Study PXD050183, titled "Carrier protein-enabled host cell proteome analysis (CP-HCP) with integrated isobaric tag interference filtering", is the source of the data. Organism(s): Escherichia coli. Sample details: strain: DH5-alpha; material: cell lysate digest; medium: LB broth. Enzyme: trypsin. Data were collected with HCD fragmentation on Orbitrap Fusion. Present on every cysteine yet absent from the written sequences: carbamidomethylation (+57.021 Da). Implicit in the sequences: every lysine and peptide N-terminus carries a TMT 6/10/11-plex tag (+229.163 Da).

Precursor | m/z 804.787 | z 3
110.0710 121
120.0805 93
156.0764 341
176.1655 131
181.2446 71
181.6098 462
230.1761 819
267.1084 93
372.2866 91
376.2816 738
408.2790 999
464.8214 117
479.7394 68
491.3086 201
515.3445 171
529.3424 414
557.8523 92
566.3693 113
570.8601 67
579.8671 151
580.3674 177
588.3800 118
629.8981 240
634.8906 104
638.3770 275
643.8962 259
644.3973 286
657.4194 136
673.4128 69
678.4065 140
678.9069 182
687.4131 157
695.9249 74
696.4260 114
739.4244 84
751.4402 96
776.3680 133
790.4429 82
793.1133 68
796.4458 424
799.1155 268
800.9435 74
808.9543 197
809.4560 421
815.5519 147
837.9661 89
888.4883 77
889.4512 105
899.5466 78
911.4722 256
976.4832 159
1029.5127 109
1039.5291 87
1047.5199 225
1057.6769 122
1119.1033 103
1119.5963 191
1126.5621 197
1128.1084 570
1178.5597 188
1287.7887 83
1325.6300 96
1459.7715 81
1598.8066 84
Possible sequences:
1. LKDLETQSQDGTFDK - secure
Molecular formula: C97[13C]12H177N22[15N]3O35 | Calculated monoisotopic mass: 2411.3153 Da | Share of listed intensity explained: 50% | Bonds covered: 12 of 14 | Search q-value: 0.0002 | From protein: Small ribosomal subunit protein uS2 (rpsB, P0A7V2) | Position in protein: 114-128
Peak identities: 120.0805 (imm(F)), 376.2816 (y1), 408.2790 (b3²⁺), 464.8214 (b4²⁺), 491.3086 (y2), 529.3424 (b5²⁺), 570.8601 (b6-H2O²⁺), 579.8671 (b6²⁺), 580.3674 (b6²⁺+i), 634.8906 (b7-H2O²⁺), 638.3770 (y3), 643.8962 (b7²⁺), 644.3973 (b7²⁺+i), 678.4065 (b8-H2O²⁺), 678.9069 (b8-NH3²⁺), 687.4131 (b8²⁺), 739.4244 (y4), 751.4402 (b9²⁺), 796.4458 (y5), 799.1155 (precursor-NH3³⁺), 808.9543 (b10²⁺), 815.5519 (b3), 911.4722 (y6), 1039.5291 (y7), 1057.6769 (b5), 1126.5621 (y8)